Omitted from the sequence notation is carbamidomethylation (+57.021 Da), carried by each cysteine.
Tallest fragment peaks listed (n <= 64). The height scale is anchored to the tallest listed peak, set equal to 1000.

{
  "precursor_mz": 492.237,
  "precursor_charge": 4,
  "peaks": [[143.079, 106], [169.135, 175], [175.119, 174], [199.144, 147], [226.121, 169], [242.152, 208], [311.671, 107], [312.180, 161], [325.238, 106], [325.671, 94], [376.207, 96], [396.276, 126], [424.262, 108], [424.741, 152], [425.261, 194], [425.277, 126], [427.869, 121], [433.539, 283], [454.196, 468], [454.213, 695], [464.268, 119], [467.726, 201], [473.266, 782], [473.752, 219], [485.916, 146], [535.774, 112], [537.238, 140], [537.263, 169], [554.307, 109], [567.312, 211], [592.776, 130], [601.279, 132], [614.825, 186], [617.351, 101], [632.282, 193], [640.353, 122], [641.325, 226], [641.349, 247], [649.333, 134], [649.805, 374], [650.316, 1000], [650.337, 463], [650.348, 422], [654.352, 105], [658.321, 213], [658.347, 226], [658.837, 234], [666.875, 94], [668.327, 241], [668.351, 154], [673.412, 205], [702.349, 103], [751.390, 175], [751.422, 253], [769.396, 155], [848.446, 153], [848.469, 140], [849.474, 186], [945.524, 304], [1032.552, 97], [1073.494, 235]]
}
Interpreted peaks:
- 175.12: y1
- 312.18: y2
- 425.26: y3
- 554.31: y4
- 641.33: y5
- 769.40: y6
- 1073.49: y9
- 537.24: y9^2+
- 601.28: y10^2+
- 649.81: y11^2+
- 433.54: y11^3+
- 668.33: b6
- 751.39: y6-H2O
- 454.21: b4-H2O
- 650.32: b6-H2O
- 325.67: b6-H2O^2+
Candidate: EDARPVPQGSCQSELHR, probability 0.99
Modifications: only the fixed ones
Monoisotopic mass: 1964.9123 Da
Intensity explained: 34%
Backbone bonds with an ion: 9 of 16
Source protein: Insulin-like growth factor-binding protein 4 (IGFBP4, P22692)
Residues: 164-180
Measured neutral mass: 1964.919 Da
Order not fixed by the main ion series: E1-V6, G9-C11

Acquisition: The sample is from Homo sapiens. Proteins were proteolysed with trypsin. Instrument: TripleTOF 5600.